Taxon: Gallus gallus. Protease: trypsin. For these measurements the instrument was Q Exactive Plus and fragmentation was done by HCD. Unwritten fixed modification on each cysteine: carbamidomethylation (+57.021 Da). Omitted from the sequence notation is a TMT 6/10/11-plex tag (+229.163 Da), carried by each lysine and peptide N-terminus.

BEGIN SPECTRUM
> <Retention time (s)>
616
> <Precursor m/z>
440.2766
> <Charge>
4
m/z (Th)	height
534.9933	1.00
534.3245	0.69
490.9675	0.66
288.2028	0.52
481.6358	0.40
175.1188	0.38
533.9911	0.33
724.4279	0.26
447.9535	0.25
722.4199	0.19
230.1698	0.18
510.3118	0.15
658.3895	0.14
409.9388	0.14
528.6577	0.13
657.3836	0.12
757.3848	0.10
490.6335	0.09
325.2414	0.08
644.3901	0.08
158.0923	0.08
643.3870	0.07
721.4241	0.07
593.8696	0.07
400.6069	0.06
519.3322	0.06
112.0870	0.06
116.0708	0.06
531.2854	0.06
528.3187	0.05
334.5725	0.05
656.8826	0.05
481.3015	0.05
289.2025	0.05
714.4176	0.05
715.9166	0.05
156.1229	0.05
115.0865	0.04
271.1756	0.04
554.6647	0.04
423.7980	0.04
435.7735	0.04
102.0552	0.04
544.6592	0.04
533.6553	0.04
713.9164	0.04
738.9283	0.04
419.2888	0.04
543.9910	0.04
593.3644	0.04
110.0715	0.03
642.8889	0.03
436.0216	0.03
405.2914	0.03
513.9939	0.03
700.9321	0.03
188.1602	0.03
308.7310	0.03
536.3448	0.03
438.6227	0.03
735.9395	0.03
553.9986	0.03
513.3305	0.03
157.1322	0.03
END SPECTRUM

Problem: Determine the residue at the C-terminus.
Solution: Arginine, symbol R.

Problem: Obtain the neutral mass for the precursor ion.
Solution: 1757.077 Da, obtained as 4 × (m/z − 1.00728).

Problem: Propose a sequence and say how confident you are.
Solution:
1. GKKPENELR, 95%

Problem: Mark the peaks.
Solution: 102.0552 (immonium E), 112.0870 (immonium R-NH3), 158.0923 (y1-NH3), 175.1188 (y1), 230.1698 (cleaved tag), 271.1756 (y2-NH3), 288.2028 (y2), 334.5725 (b3(3+)), 409.9388 (b5(3+)), 435.7735 (parent-H2O(4+)), 436.0216 (parent-NH3(4+)), 447.9535 (b6(3+)), 490.9675 (b7(3+)), 528.6577 (b8(3+)), 531.2854 (y4), 735.9395 (b7(2+)), 757.3848 (y6)